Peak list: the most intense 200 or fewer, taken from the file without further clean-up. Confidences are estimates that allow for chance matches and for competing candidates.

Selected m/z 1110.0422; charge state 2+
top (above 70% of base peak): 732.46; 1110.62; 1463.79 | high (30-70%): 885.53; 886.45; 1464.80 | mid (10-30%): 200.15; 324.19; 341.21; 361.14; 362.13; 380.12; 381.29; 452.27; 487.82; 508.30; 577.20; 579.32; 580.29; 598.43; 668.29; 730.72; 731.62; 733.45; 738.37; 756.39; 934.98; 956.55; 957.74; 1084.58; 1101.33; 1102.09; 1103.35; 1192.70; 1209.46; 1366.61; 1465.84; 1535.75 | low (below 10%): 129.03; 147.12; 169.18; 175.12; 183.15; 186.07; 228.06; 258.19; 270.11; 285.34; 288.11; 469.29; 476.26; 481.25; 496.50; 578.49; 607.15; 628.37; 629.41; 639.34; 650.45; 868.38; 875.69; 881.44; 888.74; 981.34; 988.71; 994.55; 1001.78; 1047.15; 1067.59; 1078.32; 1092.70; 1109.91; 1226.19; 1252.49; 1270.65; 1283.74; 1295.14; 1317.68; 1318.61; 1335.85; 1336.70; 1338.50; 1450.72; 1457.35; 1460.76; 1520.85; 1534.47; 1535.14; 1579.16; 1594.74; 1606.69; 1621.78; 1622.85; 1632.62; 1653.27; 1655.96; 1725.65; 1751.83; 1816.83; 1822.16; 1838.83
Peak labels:
175.12: y1
200.15: a2
228.06: b2
324.19: b3-NH3
341.21: b3
361.14: y2
380.12: b4-H2O
381.29: b4-NH3
452.27: b5-NH3
469.29: b5
476.26: y3
577.20: y4
598.43: b6
668.29: b7-NH3
732.46: y13++
738.37: b8-H2O
756.39: b8
868.38: y7-NH3
885.53: y7
886.45: y7 isotope
956.55: y8
957.74: y8 isotope
1067.59: y9-NH3
1084.58: y9
1101.33: prec-H2O++
1252.49: y11-NH3
1317.68: b14-NH3
1318.61: b14-NH3 isotope
1366.61: y12
1463.79: y13
1464.80: y13 isotope
1621.78: y15
1622.85: y15 isotope
Candidate sequences: {"QVLGAESAPPGQQAPPNTDWR": "very strong"}
Modified residues: none | Theoretical neutral mass: 2218.0767 Da | Share of listed intensity explained: 54% | Bonds covered: 13 of 20 | Observed mass: 2218.070 Da

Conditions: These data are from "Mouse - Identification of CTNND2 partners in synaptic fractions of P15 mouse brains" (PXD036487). Organism(s): Mus musculus. Cleaved with trypsin. Recorded with HCD fragmentation (instrument: Orbitrap Fusion). Fragment tolerance: 0.5 m/z.